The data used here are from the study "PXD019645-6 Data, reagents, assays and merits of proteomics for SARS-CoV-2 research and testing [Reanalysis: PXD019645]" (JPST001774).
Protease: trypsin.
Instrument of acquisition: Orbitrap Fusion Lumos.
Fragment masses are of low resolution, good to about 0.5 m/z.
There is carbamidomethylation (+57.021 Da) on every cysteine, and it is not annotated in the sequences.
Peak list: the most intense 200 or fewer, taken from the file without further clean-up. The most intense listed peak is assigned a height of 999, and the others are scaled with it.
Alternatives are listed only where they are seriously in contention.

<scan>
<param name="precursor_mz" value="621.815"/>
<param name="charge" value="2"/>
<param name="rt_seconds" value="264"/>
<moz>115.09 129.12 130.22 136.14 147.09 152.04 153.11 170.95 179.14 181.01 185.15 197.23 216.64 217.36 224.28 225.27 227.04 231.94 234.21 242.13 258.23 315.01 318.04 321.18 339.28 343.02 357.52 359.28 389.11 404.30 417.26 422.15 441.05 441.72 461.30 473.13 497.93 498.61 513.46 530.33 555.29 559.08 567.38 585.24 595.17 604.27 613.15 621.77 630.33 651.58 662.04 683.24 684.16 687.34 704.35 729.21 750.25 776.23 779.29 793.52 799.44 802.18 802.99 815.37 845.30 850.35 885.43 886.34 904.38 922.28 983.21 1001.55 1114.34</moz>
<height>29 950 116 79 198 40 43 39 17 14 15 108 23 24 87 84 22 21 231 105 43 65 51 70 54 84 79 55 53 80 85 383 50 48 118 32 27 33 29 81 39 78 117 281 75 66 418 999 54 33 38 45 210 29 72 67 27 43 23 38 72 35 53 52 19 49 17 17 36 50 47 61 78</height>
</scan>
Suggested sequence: KLDSDVYTSSK
Confidence: high, 99%
Other possibilities: none
Elemental formula: C53H87N13O21
Calculated monoisotopic mass: 1241.6139 Da
Explained intensity: 51%
Bond coverage: 9 of 10
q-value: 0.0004
Residues the ladder does not order: D3-S4
Peak labels:
129.12: y1-H2O+
613.15: precursor-H2O++
422.15: y4+
585.24: y5+
234.21: y2+
684.16: y6+
147.09: y1+
242.13: b2+
224.28: b2-H2O+
343.02: y6++
404.30: y4-H2O+
136.14: imm(Y)
559.08: b5+
1114.34: y10+
799.44: y7+
321.18: y3+
339.28: b3-H2O+
630.33: a6+
922.28: b8+
904.38: b8-H2O+